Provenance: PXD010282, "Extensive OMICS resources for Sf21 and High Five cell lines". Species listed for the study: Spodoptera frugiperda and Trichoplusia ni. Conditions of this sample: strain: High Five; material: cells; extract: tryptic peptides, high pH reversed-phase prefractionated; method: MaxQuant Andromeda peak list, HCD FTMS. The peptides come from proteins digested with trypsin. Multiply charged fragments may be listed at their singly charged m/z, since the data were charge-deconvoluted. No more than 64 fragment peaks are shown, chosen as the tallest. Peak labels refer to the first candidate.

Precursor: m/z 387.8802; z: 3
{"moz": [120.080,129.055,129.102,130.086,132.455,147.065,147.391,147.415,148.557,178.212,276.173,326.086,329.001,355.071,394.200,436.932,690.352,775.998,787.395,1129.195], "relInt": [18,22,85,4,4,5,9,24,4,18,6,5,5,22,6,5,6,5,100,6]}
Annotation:
787.40 y6
394.20 y6++
276.17 b2 +KF
129.10 y1-H2O
130.09 y1-NH3
120.08 immonium F
Possible sequences:
1) KFVEPREEK | 0.90
Theoretical neutral mass: 1160.6190 Da
Backbone bonds with an ion: 2 of 8
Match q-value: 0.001
Source protein: SFRICE_010599 (LOC118272364, A0A2H1VSV8)
Location: 272-280
Species: Spodoptera frugiperda
Order not fixed by the main ion series: K1-F2, E4-K9